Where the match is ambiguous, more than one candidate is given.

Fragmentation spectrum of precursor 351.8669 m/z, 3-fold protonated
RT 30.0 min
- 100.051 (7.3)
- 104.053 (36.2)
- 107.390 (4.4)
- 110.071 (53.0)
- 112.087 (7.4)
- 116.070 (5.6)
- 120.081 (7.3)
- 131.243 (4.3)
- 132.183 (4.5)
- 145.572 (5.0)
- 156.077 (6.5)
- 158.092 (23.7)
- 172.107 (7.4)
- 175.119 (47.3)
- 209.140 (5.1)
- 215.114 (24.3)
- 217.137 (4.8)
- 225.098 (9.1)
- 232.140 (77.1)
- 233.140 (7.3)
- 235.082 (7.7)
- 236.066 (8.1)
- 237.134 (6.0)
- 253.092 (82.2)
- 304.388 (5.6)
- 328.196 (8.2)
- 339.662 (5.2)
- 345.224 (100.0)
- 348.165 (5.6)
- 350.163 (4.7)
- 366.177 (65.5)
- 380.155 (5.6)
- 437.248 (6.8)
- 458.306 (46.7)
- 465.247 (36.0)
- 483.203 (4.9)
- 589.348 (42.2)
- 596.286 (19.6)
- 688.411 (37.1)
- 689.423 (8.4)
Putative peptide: IDHVMILGR
Est. probability: 99%
Alternatives: none found
Chemical formula: C46H80N14O12S
Calculated mass: 1052.5801 Da
Precursor mass error: -1.2 ppm
Share of listed intensity explained: 87%
Bonds covered: 6 of 8
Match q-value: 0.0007
Neutral mass: 1052.579 Da
Explained peaks: 104.053 is imm M; 110.071 is imm H; 112.087 is imm R-17; 158.092 is y1-17; 175.119 is y1; 209.140 is internal-HV-28; 215.114 is y2-17; 225.098 is internal-DH-28; 232.140 is y2; 237.134 is internal-HV; 253.092 is internal-DH; 328.196 is y3-17; 345.224 is y3; 348.165 is b3-18; 366.177 is b3; 437.248 is a4; 458.306 is y4; 465.247 is b4; 483.203 is internal-DHVM; 589.348 is y5; 596.286 is b5; 688.411 is y6

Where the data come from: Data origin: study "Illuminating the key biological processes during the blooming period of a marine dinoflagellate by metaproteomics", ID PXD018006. In terms of species, the sample is from Prorocentrum donghaiense. Trypsin digestion, Strata-X C18 desalting, high-pH reversed-phase fractionation into 10 fractions, each analysed twice by nano-LC-MS/MS on a Q Exactive HF, data-dependent top-30 acquisition, label-free. The sample: material: cells (field phytoplankton); setting: coastal sea, dinoflagellate bloom area; extract: tryptic peptides, high-pH reversed-phase fraction. Digestion enzyme: trypsin. MS instrument: Q Exactive HF | fragmentation: HCD.